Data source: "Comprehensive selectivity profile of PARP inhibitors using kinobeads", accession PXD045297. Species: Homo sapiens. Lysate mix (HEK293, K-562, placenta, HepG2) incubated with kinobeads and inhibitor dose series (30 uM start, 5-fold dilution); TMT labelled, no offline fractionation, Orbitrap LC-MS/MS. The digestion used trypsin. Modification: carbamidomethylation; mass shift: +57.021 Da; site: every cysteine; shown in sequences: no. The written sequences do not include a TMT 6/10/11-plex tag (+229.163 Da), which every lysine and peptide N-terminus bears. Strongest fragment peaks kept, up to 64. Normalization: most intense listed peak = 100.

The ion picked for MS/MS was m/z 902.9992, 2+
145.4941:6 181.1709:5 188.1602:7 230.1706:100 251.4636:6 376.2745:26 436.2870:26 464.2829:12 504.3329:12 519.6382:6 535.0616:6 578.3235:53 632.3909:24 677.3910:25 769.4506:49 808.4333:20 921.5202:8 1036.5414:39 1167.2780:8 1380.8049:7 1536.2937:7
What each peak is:
ion	m/z
y1	376.2745
y2	504.3329
y3	632.3909
y4	769.4506
b2	464.2829
b3	578.3235
b4	677.3910
b5	808.4333
b6	921.5202
b7	1036.5414
a2	436.2870
whole tag	230.1706
Candidate peptides:
- PHNVMIDHQQK (prob. 99%)
Modifications: only the fixed ones | Calculated monoisotopic mass: 1803.9820 Da | Error: +1.0 ppm | Intensity explained: 87% | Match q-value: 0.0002 | From protein: Casein kinase II subunit alpha' (CSNK2A2, P19784) | Residues: 160-170 | Species: Homo sapiens | Measured neutral mass: 1803.984 Da | Order not shown by the fragments: P1-H2